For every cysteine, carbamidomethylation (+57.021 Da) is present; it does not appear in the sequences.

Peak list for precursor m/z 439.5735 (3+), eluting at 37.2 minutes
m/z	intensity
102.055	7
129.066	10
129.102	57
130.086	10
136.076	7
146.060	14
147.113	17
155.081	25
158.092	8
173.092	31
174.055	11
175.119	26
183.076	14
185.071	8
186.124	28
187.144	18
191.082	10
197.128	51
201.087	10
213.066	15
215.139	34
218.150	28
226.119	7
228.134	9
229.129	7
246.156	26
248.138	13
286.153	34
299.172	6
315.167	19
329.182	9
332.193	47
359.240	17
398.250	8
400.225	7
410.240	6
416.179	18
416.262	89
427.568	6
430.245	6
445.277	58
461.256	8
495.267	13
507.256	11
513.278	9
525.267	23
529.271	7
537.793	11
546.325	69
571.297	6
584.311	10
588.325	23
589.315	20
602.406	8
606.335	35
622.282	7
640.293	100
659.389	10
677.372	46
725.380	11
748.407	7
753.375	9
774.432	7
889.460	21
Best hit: EIGKDDLTLNAK, probability 99%
Modifications: none
Monoisotopic mass: 1315.6983 Da
Error: +0.2 ppm
Backbone bonds with an ion: 8 of 11
Annotated peaks: 640.293 (b6-H2O), 546.325 (y5), 445.277 (y4), 129.102 (y1-H2O), 332.193 (y3), 215.139 (a2), 218.150 (y2), 525.267 (b5-H2O), 889.460 (y8), 315.167 (y3-NH3), 416.179 (int. GKDD), 147.113 (y1), 537.793 (y10 2+), 130.086 (y1-NH3), 753.375 (b7-H2O), 329.182 (int. TLN), 774.432 (y7), 102.055 (a1), 410.240 (b4-H2O), 299.172 (int. LNA)

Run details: organism=Lathyrus oleraceus. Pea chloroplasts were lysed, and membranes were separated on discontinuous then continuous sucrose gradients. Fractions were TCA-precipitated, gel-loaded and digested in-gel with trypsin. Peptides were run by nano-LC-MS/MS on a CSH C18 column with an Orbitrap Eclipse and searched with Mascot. Sample conditions: material: chloroplast membrane fraction; extract: sucrose gradient membrane fraction, in-gel tryptic digest. Enzyme used for proteolysis: trypsin. The experiment used Orbitrap Eclipse as its mass spectrometer.